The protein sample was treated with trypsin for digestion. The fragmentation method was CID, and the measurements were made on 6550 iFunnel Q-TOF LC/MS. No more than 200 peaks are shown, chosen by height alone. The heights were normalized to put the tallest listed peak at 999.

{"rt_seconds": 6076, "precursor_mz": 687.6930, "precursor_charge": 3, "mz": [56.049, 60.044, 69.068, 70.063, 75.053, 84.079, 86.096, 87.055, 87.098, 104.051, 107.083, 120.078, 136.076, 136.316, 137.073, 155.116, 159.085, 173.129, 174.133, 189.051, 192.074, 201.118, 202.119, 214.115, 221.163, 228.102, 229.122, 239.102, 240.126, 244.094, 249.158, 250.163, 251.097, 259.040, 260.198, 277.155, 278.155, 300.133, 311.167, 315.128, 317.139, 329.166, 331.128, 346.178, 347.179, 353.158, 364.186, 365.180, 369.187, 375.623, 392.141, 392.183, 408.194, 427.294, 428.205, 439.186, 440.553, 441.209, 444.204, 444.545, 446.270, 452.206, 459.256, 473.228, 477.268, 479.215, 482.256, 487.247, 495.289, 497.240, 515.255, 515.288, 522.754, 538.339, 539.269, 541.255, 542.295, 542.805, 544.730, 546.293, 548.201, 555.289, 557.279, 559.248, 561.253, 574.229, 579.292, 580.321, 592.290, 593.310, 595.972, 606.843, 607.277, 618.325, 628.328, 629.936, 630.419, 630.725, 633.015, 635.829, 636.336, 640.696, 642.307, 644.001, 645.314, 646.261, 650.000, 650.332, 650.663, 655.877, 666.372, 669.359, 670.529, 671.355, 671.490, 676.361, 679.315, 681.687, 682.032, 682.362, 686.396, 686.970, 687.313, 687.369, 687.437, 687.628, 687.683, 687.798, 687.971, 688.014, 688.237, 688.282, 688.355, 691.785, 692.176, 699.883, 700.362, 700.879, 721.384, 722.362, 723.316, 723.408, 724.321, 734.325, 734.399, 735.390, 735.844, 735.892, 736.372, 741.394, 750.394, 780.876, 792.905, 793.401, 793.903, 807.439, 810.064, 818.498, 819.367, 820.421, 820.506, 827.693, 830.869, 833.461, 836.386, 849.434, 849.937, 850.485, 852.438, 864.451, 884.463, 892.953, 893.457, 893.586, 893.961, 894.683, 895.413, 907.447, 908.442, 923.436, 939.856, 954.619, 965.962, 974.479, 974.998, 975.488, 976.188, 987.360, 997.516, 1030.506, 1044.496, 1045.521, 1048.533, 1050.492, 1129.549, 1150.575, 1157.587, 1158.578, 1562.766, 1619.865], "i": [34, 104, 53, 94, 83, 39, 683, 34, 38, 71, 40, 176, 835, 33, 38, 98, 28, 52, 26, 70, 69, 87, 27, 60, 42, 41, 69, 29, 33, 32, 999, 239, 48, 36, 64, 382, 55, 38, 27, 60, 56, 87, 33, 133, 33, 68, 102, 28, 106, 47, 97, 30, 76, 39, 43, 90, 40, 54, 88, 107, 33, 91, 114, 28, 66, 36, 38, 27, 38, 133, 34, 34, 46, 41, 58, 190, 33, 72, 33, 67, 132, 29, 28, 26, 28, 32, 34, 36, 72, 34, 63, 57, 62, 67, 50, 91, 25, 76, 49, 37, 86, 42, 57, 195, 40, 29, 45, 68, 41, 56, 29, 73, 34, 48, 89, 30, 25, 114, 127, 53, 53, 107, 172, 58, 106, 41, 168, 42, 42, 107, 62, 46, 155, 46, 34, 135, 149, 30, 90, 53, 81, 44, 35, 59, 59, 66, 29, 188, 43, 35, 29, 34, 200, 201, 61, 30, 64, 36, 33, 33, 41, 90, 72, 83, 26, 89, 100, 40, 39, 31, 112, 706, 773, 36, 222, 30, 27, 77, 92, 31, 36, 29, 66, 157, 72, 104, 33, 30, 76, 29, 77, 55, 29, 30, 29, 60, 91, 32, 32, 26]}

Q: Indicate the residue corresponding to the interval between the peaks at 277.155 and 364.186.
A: Delta = 87.031; match: serine (S) (residue mass 87.032).

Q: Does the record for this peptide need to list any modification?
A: Nope.

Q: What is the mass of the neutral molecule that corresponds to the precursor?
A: It comes to 2060.057 Da, via (m/z − 1.00728) × 3.

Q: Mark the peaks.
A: 723.316 (y6) | 907.447 (y8 +AL) | 1044.496 (y9 +H) | 522.754 (y9++) | 1157.587 (y10 +I) | 579.292 (y10++) | 635.829 (y11++ +I) | 671.355 (y12++ +A) | 735.390 (y14++ +AG) | 792.905 (y15++ +D) | 849.434 (y16++ +L) | 892.953 (y17++ +S) | 974.479 (y18++ +Y) | 277.155 (b2 +LY) | 364.186 (b3 +S) | 477.268 (b4 +L) | 592.290 (b5 +D) | 721.384 (b14++) | 369.187 (y3-NH3) | 353.158 (y6-H2O++) | 819.367 (y7-NH3) | 884.463 (y17-NH3++) | 965.962 (y18-NH3++) | 346.178 (b3-H2O) | 459.256 (b4-H2O) | 645.314 (b6-H2O) | 249.158 (a2) | 681.687 (prec-H2O+++) | 244.094 (DAG internal) | 315.128 (DAGA internal) | 60.044 (imm(S)) | 70.063 (imm(P)) | 86.096 (imm(L/I)) | 87.055 (imm(N)) | 120.078 (imm(F)) | 136.076 (imm(Y)) | 87.098 (imm(L/I) isotope) | 250.163 (a2 isotope) | 278.155 (b2 isotope) | 347.179 (b3-H2O isotope) | 724.321 (y6 isotope) | 793.401 (y15++ isotope) | 793.903 (y15++ 2nd isotope) | 849.937 (y16++ isotope) | 893.457 (y17++ isotope) | 893.961 (y17++ 2nd isotope)

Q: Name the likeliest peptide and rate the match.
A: LYSLDAGAIIHALCFSPNR (99%)